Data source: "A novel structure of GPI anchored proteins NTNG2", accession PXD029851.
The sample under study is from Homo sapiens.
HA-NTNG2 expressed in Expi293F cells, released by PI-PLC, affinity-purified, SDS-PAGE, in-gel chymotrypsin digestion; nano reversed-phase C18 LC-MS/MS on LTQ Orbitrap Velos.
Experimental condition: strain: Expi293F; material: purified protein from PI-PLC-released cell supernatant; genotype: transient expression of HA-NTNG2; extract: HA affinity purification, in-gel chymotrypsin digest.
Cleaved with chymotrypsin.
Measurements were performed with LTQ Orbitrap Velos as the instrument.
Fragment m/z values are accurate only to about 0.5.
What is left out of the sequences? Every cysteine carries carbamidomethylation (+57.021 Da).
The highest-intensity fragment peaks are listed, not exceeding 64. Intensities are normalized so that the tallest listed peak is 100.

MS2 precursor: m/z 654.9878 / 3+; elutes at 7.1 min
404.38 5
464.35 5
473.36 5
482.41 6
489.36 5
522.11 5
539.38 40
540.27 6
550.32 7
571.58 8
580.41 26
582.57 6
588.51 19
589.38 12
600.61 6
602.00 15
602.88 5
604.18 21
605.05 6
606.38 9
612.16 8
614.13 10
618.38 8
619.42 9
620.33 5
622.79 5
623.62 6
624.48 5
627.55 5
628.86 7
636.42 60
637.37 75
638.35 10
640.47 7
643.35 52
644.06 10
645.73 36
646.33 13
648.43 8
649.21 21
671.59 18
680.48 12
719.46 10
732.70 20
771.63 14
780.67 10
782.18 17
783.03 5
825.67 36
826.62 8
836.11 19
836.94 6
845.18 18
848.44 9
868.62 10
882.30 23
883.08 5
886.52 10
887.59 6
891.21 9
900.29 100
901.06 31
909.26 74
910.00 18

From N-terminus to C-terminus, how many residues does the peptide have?
Residues: 17.

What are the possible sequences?
  EALSVKEETKEDAEEKQ, 99%

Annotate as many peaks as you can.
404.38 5 n/a
464.35 5 n/a
473.36 5 n/a
482.41 6 n/a
489.36 5 n/a
522.11 5 n/a
539.38 40 y_9++
540.27 6 n/a
550.32 7 n/a
571.58 8 n/a
580.41 26 n/a
582.57 6 n/a
588.51 19 y_15+++
589.38 12 n/a
600.61 6 n/a
602.00 15 n/a
602.88 5 n/a
604.18 21 y_5 or y_10++
605.05 6 n/a
606.38 9 n/a
612.16 8 n/a
614.13 10 n/a
618.38 8 n/a
619.42 9 n/a
620.33 5 n/a
622.79 5 b_11++
623.62 6 n/a
624.48 5 n/a
627.55 5 n/a
628.86 7 n/a
636.42 60 n/a
637.37 75 n/a
638.35 10 n/a
640.47 7 n/a
643.35 52 n/a
644.06 10 n/a
645.73 36 n/a
646.33 13 n/a
648.43 8 n/a
649.21 21 parent-H2O+++
671.59 18 n/a
680.48 12 b_12++
719.46 10 y_6
732.70 20 y_12++
771.63 14 n/a
780.67 10 b_14++
782.18 17 y_13++
783.03 5 n/a
825.67 36 y_14++
826.62 8 n/a
836.11 19 b_15-H2O++
836.94 6 n/a
845.18 18 b_15++
848.44 9 y_7
868.62 10 n/a
882.30 23 y_15++
883.08 5 n/a
886.52 10 b_8
887.59 6 b_8 isotope
891.21 9 n/a
900.29 100 n/a
901.06 31 n/a
909.26 74 b_16++
910.00 18 n/a

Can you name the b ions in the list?
b8, b11, b12, b14, b15 and b16.

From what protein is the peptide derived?
Ran-specific GTPase-activating protein (RANBP1, P43487), residues 185 to 201.